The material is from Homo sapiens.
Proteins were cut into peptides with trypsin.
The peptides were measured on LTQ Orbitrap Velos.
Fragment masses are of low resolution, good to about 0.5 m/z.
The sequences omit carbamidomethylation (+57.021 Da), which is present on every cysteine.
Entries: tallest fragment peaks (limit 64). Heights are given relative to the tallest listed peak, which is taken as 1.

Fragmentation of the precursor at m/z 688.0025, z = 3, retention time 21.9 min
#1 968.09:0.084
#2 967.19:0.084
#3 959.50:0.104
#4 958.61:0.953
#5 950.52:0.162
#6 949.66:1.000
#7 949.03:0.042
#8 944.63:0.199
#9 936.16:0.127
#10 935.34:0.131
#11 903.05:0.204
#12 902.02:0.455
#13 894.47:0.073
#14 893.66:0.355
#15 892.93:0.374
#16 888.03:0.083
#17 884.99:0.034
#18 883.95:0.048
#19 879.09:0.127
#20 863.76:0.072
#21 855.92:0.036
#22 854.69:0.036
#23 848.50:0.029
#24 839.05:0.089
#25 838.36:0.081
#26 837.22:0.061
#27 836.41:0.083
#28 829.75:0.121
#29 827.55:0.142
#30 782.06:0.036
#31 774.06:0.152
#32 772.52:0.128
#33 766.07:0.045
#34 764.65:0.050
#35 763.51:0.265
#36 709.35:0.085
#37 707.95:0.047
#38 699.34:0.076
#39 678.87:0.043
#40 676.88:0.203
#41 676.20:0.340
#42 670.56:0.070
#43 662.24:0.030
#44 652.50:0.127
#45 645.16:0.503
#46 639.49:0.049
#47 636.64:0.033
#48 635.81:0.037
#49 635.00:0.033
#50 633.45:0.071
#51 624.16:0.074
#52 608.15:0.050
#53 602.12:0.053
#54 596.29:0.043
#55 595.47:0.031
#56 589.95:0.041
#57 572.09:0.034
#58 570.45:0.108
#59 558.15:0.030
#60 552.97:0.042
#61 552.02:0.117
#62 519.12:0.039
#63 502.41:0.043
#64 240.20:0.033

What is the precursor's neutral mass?
2060.986 Da, the result of (m/z minus 1.00728) times 3.

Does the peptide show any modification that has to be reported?
The answer is no.

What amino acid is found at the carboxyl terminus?
Lysine [K].

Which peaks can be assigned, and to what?
b15 2+ at 958.61, b5 or y10 2+ at 645.16, b14 2+ or b7 at 902.02, b14-H2O 2+ at 892.93, b6 or y12 2+ at 774.06, b12 2+ at 772.52, y11 2+ at 709.35, y15 2+ at 967.19, b13 2+ at 836.41, y13 2+ at 838.36, y4 at 519.12

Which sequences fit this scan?
EKEEEEQRRAEEQMLK
Assignment confidence: confident, 99%

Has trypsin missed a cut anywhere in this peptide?
Missed after K2, R8 and R9; count 3.

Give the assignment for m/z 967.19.
m/z 967.19 is due to y15 2+, that is, the last 15 residues (KEEEEQRRAEEQMLK), charge 2+.

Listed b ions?
b12, b13 and b15.

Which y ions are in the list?
y4, y11, y13 and y15.